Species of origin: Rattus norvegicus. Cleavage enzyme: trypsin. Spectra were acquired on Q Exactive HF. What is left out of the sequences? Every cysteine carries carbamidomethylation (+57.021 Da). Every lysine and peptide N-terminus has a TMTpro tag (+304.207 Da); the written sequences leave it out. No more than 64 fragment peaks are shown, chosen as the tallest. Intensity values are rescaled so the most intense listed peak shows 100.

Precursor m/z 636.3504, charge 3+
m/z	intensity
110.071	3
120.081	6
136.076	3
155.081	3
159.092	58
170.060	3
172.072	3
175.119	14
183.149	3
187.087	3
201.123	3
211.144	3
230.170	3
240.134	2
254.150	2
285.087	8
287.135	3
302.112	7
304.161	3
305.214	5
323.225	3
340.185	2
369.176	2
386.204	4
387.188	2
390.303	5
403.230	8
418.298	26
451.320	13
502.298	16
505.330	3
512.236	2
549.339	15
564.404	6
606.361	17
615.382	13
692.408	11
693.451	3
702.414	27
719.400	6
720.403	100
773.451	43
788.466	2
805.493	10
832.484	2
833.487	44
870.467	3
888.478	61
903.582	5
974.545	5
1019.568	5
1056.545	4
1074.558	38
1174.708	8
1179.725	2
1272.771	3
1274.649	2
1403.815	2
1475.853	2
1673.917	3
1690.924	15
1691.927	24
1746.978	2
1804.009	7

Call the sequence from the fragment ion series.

The precursor's neutral mass is 1906.029 Da, given m/z 636.3504 and charge 3+.

Stepping through the y ions from the C-terminus, beginning from water plus a proton (19.018):
y1 175.119: +156.101 = R
y2 304.161: +129.042 = E
y3 403.230: +99.069 = V
y4 502.298: +99.068 = V
y5 615.382: +113.084 = L/I
y6 702.414: +87.032 = S
y7 773.451: +71.037 = A
y8 888.478: +115.027 = D
y9 1074.558: +186.080 = W
The last y ion falls 832.48 short of MH+, which corresponds to an unread stretch

b ladder, starting at 1.007 for a proton, read from the N-terminus:
b1 418.298: +417.291 = L/I with the terminal +304.21
b2 549.339: +131.041 = M
b3 606.361: +57.022 = G
b4 720.403: +114.042 = N
b5 833.487: +113.084 = L/I
b6 1019.568: +186.081 = W

The peptide that matches is IMGNIWDASLVVER, with a calculated mass of 1906.031 Da. The masses do not tell L from I, so that choice is not read from the ladders.

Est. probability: 99%
Annotated peaks: 159.092 immonium W | 172.072 internal GN | 175.119 y1 | 201.123 internal SL | 287.135 y2-NH3 | 302.112 internal WD | 304.161 y2 | 305.214 tag ion | 386.204 y3-NH3 | 387.188 internal DASL | 390.303 a1 | 403.230 y3 | 418.298 b1 | 502.298 y4 | 549.339 b2 | 606.361 b3 | 615.382 y5 | 692.408 a4 | 702.414 y6 | 720.403 b4 | 773.451 y7 | 805.493 a5 | 833.487 b5 | 870.467 y8-H2O | 888.478 y8 | 1019.568 b6 | 1056.545 y9-H2O | 1074.558 y9 | 1274.649 b9-H2O